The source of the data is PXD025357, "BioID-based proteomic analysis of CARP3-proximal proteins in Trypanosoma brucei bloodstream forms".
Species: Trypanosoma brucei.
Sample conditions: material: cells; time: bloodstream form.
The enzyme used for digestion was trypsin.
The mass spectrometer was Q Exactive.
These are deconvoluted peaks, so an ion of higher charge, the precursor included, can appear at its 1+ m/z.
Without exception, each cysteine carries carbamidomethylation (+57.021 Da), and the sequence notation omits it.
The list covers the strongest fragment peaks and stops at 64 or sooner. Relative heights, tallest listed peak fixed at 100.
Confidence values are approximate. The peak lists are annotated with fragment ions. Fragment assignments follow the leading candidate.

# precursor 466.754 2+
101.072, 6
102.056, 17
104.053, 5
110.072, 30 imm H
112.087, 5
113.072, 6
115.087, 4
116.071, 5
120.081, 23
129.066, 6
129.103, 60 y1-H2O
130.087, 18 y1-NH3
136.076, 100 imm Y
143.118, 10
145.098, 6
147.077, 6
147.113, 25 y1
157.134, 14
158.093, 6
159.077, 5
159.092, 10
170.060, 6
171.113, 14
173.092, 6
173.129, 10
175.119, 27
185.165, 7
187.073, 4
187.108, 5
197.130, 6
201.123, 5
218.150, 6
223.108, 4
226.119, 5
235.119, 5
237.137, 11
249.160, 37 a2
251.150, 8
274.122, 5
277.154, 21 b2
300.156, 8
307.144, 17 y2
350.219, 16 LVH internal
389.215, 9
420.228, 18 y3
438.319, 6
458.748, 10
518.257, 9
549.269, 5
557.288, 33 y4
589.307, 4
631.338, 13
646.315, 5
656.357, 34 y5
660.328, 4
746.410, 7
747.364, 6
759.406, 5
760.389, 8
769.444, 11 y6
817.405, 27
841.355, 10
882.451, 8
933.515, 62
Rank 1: YLVHLCK, secure, 99%
Modifications: only the fixed ones; Molecular formula: C43H69N11O10S; Calculated mass: 931.4950 Da; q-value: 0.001; Organism: Trypanosoma brucei; Neutral mass: 931.493 Da